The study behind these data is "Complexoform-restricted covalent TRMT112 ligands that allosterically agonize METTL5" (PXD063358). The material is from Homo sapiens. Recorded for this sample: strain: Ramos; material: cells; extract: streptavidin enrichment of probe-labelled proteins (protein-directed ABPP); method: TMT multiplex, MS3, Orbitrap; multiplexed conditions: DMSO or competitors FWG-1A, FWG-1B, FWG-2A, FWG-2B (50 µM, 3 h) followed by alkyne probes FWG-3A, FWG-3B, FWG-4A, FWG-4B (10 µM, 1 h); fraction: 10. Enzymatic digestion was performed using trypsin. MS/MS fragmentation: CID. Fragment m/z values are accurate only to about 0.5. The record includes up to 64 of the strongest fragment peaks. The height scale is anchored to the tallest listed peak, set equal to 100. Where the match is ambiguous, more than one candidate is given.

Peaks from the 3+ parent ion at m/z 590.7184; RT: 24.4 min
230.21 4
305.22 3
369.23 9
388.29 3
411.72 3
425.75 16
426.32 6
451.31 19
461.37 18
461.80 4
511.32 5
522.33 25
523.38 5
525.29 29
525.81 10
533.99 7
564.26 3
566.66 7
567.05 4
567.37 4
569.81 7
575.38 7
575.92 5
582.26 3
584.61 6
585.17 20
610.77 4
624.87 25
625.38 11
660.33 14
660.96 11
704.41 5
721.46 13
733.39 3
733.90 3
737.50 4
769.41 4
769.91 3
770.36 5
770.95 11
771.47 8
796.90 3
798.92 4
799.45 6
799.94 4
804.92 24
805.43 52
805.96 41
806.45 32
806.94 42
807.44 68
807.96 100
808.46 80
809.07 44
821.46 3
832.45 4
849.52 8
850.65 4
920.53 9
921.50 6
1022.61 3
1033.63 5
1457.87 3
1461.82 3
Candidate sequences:
  (tmtpro)-K(tmtpro)IAQQAAK(tmtpro) [confident, 99%]
Mods: a TMTpro tag on the N-terminus, a TMTpro tag on K1 and a TMTpro tag on K8
Formula: C61[13C]21H143N15[15N]6O20
Error: -0.6 ppm
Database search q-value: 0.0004
Species: Homo sapiens
Annotated peaks: {"b1 2+": 369.23, "b2 2+ or y5 2+": 425.75, "y1": 451.31, "y2": 522.33, "y2 13C": 523.38, "b4 2+": 525.29, "y3-H2O": 575.38, "b6 2+": 624.87, "b7 2+": 660.33, "y4-NH3": 704.41, "y4": 721.46, "b1": 737.50, "y5": 849.52, "y6": 920.53, "y7": 1033.63}